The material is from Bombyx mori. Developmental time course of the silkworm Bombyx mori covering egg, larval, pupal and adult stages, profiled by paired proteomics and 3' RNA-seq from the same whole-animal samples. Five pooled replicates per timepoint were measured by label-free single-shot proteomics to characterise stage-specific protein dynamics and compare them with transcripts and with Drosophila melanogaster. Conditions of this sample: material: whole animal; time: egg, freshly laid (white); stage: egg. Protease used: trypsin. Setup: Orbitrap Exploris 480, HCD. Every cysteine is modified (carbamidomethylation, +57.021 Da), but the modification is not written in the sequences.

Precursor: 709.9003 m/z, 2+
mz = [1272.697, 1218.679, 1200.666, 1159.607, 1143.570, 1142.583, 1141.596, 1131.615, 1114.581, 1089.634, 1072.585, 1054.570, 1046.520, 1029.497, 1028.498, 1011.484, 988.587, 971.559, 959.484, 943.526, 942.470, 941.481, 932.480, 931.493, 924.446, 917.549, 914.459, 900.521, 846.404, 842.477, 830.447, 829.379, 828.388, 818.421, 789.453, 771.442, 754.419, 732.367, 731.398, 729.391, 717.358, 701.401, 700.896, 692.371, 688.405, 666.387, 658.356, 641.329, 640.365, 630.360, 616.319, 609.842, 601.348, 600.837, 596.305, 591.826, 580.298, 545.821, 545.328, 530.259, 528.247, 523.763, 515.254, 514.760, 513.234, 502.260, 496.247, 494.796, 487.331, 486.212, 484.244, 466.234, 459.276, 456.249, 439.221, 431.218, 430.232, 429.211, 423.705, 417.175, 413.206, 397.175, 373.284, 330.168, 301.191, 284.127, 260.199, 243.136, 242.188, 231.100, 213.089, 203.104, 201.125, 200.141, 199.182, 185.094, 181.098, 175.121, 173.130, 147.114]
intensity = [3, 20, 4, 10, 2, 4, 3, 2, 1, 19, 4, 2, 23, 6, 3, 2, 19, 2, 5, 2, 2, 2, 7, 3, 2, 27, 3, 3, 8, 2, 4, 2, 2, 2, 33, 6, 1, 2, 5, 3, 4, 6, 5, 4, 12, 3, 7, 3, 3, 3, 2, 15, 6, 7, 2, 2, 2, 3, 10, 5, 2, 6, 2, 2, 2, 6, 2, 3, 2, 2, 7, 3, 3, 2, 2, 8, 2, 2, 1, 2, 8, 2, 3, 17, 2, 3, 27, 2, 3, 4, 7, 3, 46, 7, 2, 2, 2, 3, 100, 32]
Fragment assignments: 147.11 is y1, 260.20 is y2, 373.28 is y3, 487.33 is y4, 688.41 is y6, 789.45 is y7, 917.55 is y8, 459.28 is y8++, 988.59 is y9, 494.80 is y9++, 1089.63 is y10, 1218.68 is y11, 609.84 is y11++, 666.39 is y12++, 201.13 is b2, 330.17 is b3, 431.22 is b4, 502.26 is b5, 731.40 is b7, 932.48 is b9, 1046.52 is b10, 523.76 is b10++, 1159.61 is b11, 1272.70 is b12, 242.19 is y2-H2O, 771.44 is y7-H2O, 900.52 is y8-NH3, 971.56 is y9-NH3, 1200.67 is y11-H2O, 600.84 is y11-H2O++, 413.21 is b4-H2O, 484.24 is b5-H2O, 914.46 is b9-H2O, 1029.50 is b10-NH3, 514.76 is b10-H2O++, 515.25 is b10-NH3++, 1141.60 is b11-H2O, 1142.58 is b11-NH3, 173.13 is a2, 1131.62 is a11, 700.90 is precursor-H2O++, 200.14 is int. AK, 203.10 is int. ET-CO, 213.09 is int. ET-H2O, 231.10 is int. ET, 243.14 is int. IE, 301.19 is int. TAK, 417.18 is int. TSNN, 429.21 is int. SNNI, 430.23 is int. ETAK, 701.40 is precursor-H2O++ isotope
Proposed sequence: SIETAKTSNNIIK
How sure: very high, 99%
Mods: none | Calculated mass: 1417.7777 Da | Cleavages seen: 11 of 12 | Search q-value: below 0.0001 | Neutral mass: 1417.786 Da | Order taken from the database: S8-N9